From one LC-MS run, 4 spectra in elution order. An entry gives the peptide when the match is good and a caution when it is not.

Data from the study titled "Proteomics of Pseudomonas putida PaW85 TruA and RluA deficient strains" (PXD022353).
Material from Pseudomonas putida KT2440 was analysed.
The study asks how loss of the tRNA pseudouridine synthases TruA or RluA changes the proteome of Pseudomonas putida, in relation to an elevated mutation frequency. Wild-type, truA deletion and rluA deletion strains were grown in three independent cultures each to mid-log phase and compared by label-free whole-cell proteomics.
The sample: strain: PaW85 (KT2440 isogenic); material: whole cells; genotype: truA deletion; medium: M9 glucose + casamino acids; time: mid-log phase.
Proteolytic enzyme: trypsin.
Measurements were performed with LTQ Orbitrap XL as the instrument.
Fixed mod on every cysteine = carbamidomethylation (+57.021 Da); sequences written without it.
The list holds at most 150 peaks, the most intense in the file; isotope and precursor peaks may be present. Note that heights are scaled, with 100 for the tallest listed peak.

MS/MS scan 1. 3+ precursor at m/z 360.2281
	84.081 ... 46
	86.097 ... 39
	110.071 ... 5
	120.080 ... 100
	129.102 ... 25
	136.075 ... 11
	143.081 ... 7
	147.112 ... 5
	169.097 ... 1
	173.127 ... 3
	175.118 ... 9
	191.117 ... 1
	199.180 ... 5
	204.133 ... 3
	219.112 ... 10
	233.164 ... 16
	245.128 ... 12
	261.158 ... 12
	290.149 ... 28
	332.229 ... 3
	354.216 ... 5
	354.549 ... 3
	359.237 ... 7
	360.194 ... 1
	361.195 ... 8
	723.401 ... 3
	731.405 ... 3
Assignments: 84.081 imm. K-NH3, 86.097 imm. L/I, 129.102 y1-H2O, 136.075 imm. Y, 354.216 precursor-NH3³⁺, 147.112 y1, 723.401 y6, 204.133 y2, 332.229 y3, 354.549 precursor-NH3³⁺ iso1
Peptide: KLLDYLKGK isolated at M+1
Reliability: 0.85
Mods: none; Backbone bonds with an ion: 4 of 8; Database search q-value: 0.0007; Source protein: Small ribosomal subunit protein uS15 (rpsO, Q88DV9)

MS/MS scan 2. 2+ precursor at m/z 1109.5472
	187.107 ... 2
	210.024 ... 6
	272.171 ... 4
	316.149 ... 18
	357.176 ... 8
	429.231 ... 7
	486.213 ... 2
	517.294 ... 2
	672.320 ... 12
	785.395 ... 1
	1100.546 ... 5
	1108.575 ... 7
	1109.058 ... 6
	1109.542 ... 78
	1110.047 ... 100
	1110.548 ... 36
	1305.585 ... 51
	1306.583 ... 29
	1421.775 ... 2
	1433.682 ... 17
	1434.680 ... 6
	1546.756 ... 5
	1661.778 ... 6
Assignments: 1110.047 precursor²⁺ iso1, 1109.542 precursor²⁺, 1305.585 y11, 1110.548 precursor²⁺ iso2, 1306.583 y11 iso1, 316.149 b3, 1433.682 y12, 672.320 b6, 357.176 internal-IQD, 429.231 b4, 1661.778 y14, 1434.680 y12 iso1, 1100.546 precursor-H2O²⁺, 1546.756 y13, 187.107 b2, 486.213 internal-EIQD, 785.395 b7
Peptide: SVEIQDIKPSENMQLAMER
Reliability: 0.90
Mods: none; Backbone bonds with an ion: 7 of 18; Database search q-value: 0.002; Source protein: SPFH domain/Band 7 family protein (PP_4834, Q88DJ1)

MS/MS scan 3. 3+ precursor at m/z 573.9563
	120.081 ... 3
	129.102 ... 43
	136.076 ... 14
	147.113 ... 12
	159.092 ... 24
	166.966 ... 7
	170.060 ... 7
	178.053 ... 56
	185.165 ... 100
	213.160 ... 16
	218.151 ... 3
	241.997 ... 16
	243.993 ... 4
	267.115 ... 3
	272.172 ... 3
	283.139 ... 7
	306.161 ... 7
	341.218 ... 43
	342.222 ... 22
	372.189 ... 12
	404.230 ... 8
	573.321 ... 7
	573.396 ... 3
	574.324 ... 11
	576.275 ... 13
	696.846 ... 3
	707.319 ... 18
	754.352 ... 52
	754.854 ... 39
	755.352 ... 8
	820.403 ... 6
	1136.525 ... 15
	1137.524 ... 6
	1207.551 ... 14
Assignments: 185.165 a2, 754.352 y14²⁺, 129.102 y1-H2O, 754.854 y14²⁺ iso1, 159.092 imm. W, 707.319 y6, 213.160 b2, 1136.525 y10, 1207.551 y11, 576.275 y5, 147.113 y1, 372.189 internal-N[Deamidated]GKA, 404.230 y3, 755.352 y14²⁺ iso2, 1137.524 y10 iso1, 820.403 y7, 696.846 y13²⁺, 218.151 y2
Peptide: VIN[Deamidated]GKAGMQIMGDWAK
Reliability: 0.90
Mods: deamidation on N3; Backbone bonds with an ion: 10 of 15; Source protein: Mannose/glucose ABC transporter, glucose-binding periplasmic protein (gtsA, Q88P38)

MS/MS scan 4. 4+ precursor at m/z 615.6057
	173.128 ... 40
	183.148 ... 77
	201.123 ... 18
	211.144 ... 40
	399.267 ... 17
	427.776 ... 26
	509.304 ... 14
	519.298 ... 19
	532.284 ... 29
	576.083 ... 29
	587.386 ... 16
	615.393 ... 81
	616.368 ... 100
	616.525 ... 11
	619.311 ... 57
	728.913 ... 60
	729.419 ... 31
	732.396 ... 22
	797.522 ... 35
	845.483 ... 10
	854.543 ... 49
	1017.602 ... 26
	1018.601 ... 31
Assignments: 854.543 y8, 797.522 y7, 1018.601 y9 iso1, 427.776 y8²⁺, 1017.602 y9, 399.267 y7²⁺, 587.386 y5, 509.304 y9²⁺
Peptide: SAPILELKDLDVFYGPIQALKK isolated at M+1
Reliability: 0.60